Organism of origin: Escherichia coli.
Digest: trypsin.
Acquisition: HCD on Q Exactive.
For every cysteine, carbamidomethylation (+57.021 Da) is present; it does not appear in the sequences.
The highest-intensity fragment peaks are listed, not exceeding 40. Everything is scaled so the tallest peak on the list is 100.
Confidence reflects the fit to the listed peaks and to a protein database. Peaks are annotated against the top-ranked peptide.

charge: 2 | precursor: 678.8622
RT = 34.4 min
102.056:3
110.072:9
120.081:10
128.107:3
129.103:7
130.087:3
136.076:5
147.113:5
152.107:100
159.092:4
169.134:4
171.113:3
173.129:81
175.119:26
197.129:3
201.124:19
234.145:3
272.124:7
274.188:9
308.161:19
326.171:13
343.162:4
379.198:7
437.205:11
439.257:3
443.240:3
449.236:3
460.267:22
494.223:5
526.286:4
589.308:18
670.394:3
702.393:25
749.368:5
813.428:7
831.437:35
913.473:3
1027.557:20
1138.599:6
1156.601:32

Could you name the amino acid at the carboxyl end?
R = arginine.

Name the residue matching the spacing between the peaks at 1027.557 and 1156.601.
With a residue mass of 129.043, glutamate (E) matches the gap of 129.044.

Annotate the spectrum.
m/z 173.129: a2
m/z 831.437: y6
m/z 1156.601: y8
m/z 175.119: y1
m/z 702.393: y5
m/z 460.267: y3
m/z 1027.557: y7
m/z 308.161: int EK[Crotonyl]-H2O
m/z 201.124: b2
m/z 589.308: y4
m/z 326.171: int EK[Crotonyl]
m/z 274.188: y2
m/z 813.428: y6-H2O
m/z 1138.599: y8-H2O
m/z 159.092: Imm-W
m/z 526.286: b4
m/z 449.236: b7^2
m/z 443.240: y3-NH3
m/z 102.056: Imm-E
m/z 439.257: int IEK[Crotonyl]

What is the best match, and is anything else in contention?
SIEK[Crotonyl]ELEWVR - 99%

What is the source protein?
Energy-dependent translational throttle protein EttA (ettA, P0A9W4), residues 268 to 277.